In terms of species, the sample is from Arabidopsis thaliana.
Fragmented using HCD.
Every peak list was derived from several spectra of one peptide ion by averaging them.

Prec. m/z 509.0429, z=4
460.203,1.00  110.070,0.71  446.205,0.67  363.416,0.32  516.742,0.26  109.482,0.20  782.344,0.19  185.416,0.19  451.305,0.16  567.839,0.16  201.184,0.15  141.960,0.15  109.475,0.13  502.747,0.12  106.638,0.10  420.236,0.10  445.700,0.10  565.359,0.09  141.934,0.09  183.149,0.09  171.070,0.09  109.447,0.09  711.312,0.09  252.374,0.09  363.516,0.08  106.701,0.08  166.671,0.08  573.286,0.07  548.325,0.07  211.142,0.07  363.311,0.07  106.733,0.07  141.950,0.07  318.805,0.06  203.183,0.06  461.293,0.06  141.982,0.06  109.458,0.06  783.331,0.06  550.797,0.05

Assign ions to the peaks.
Imm-H: 110.070
int. IP-CO: 183.149
int. IP: 211.142
b1: 420.236
y1: 451.305
b5(2+): 460.203
b6(2+): 516.742
y2-NH3: 548.325
y2: 565.359
b7(2+): 573.286
b3: 711.312
b4: 782.344

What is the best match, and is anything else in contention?
[+304.2054]-DMC[+57.0215]AHLLIPLNK[+304.2054]
Posterior probability: 0.99

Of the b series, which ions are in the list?
b1, b3, b4, b5, b6 and b7.

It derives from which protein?
NADH dehydrogenase [ubiquinone] 1 beta subcomplex subunit 7 (At2g02050, Q9SKC9), residues 28 to 39.